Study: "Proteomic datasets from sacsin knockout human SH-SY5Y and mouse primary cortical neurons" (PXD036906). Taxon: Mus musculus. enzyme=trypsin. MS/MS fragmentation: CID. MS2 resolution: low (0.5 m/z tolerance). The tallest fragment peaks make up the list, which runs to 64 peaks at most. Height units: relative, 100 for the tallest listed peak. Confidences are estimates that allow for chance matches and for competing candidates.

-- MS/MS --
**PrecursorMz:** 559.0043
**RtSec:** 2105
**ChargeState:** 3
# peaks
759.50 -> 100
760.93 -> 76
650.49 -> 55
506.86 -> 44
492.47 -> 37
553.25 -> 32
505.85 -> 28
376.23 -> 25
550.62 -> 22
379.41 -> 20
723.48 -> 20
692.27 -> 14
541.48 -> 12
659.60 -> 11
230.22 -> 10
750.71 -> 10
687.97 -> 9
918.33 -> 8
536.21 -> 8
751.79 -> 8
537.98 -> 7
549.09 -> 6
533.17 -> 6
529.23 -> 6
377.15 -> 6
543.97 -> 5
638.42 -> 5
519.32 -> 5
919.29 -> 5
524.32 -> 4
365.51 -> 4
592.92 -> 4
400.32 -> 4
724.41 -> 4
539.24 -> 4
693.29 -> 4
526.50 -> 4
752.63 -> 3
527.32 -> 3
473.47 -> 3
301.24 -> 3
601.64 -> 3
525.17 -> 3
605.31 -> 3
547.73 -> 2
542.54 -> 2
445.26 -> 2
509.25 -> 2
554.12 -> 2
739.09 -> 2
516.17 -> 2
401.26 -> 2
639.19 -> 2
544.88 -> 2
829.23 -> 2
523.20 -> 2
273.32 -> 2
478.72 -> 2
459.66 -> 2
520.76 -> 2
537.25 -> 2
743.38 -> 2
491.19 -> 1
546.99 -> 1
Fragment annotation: 376.23: y1; 605.31: y3; 692.27: y4; 918.33: y6; 638.42: y7^2; 687.97: y8^2; 301.24: b1; 400.32: b2; 379.41: b3^2; 492.47: b5^2; 592.92: b7^2; 650.49: b8^2; 553.25: precursor-H2O^3; 377.15: y1 iso1; 693.29: y4 iso1; 919.29: y6 iso1
Top candidate: (+229.16)-AVK(+229.16)PESNDK(+229.16)
Confidence: 99%
Other contenders: none close
Formula: C65[13C]12H130N15[15N]3O22 | Monoisotopic mass: 1673.9921 Da | Precursor error: -0.6 ppm | Bond coverage: 7 of 8 | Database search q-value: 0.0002 | Taxon: Mus musculus | Observed mass: 1673.991 Da | Stretches of unproven order: P4-E5